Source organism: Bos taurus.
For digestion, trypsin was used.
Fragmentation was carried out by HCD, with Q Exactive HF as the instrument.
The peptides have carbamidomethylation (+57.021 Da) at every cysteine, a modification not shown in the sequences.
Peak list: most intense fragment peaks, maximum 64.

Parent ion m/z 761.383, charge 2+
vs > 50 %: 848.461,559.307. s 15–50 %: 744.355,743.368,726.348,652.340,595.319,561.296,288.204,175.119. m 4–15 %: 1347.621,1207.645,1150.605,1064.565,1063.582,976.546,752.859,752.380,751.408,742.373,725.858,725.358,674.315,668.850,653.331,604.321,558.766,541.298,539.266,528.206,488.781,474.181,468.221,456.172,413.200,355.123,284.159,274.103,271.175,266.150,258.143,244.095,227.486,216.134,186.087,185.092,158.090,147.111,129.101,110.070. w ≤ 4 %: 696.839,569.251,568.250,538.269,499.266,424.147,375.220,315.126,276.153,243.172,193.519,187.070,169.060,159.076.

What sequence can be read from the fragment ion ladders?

With a charge of 2+, the precursor at m/z 761.383 amounts to 1520.751 Da as a neutral molecule.

With water plus a proton (19.018) as the starting point, the y ladder from the C-terminus reads:
y1 175.119: +156.101 = R
y(n) 595.319: +420.200 = residues not identified by this step
y(n) 652.340: +57.021 = G
y(n) 751.408: +99.068 = V
y(n) 848.461: +97.053 = P
y(n) 976.546: +128.085 = K
y(n) 1063.582: +87.036 = S
y(n) 1150.605: +87.023 = S
y(n) 1207.645: +57.040 = G
MH+ - last y ion: 314.11 = residues not identified by this step

Beginning at a proton (1.007), read the b ions from the N-terminus:
b2 186.087: +185.080 = a gap that fits A + N, or G + Q (order open)
b3 315.126: +129.039 = E
b(n) 674.315: +359.189 = residues not identified by this step

From these steps alone: <gap 185.080>EGSSKPVG<gap 420.200>R.

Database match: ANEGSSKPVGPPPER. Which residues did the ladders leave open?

185.080 = AN (calculated 185.080)
420.200 = PPPE (calculated 420.201)
The peptide's calculated mass is 1520.758 Da.

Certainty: 99%
Peak labels: a2 158.090 | internal EG-CO 159.076 | b2-NH3 169.060 | y1 175.119 | b2 186.087 | internal EG 187.070 | internal SK 216.134 | internal EGS 274.103 | b3 315.126 | b4-NH3 355.123 | y9^2 488.781 | b6-H2O 528.206 | y5 595.319 | y12^2 604.321 | y6 652.340 | y13^2 668.850 | b7 674.315 | y14^2 725.858 | y7 751.408 | precursor-H2O^2 752.380 | precursor-NH3^2 752.859 | y8 848.461 | y9 976.546 | y10 1063.582 | y11 1150.605 | y12 1207.645